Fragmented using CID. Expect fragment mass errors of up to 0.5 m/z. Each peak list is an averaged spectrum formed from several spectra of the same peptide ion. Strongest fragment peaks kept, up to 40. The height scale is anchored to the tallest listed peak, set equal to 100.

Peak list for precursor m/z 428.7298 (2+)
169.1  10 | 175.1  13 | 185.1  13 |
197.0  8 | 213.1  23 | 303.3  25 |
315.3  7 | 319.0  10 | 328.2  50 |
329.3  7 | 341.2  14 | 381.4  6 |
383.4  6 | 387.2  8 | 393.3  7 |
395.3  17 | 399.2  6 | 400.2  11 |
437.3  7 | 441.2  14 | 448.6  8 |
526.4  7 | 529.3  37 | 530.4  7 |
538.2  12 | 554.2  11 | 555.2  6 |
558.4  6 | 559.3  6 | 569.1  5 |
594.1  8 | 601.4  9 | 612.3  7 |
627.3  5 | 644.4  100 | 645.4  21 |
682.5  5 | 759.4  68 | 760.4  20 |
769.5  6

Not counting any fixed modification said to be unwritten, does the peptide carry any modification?
No modifications to list.

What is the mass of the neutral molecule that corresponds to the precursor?
855.445 Da, found by subtracting 1.00728 from the m/z and multiplying the difference by 2.

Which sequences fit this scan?
PDDLLQR
Match confidence: 0.99
Close rivals: -

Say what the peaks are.
y1 175.1
a2 185.1
b2 213.1
y2 303.3
b3 328.2
y3-NH3 399.2
b4 441.2
y4 529.3
y4 M+1 530.4
b5 554.2
y5-NH3 627.3
y5 644.4
y5 M+1 645.4
y6 759.4
y6 M+1 760.4